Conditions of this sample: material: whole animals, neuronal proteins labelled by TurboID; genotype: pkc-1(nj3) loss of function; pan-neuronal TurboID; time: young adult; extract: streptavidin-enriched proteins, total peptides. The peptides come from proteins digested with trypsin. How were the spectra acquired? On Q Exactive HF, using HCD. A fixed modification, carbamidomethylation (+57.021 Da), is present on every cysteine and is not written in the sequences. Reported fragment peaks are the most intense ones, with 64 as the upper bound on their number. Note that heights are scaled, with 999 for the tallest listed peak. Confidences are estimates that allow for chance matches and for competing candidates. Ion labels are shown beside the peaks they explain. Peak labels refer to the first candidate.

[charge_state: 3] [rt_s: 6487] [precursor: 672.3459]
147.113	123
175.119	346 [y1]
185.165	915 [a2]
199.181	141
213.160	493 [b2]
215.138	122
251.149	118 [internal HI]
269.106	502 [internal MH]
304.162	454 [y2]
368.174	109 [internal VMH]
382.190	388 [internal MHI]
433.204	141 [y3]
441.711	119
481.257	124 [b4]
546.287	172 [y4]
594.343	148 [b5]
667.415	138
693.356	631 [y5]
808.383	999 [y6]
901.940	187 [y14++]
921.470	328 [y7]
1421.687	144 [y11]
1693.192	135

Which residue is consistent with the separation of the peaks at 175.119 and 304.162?
Observed difference: 129.043. Matching residue: glutamate (E). Residue mass: 129.043.

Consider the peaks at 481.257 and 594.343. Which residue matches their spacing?
Gap of 113.086 observed, consistent with residue mass 113.084 for leucine or isoleucine (L/I).

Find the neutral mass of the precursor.
Taking the proton mass 1.00728 off the m/z and then multiplying by 3 gives 2014.016 Da.

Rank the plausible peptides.
  IVMHIKEDQIDFLEER (confidence 99%)

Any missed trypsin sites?
It contains 1, located after K6.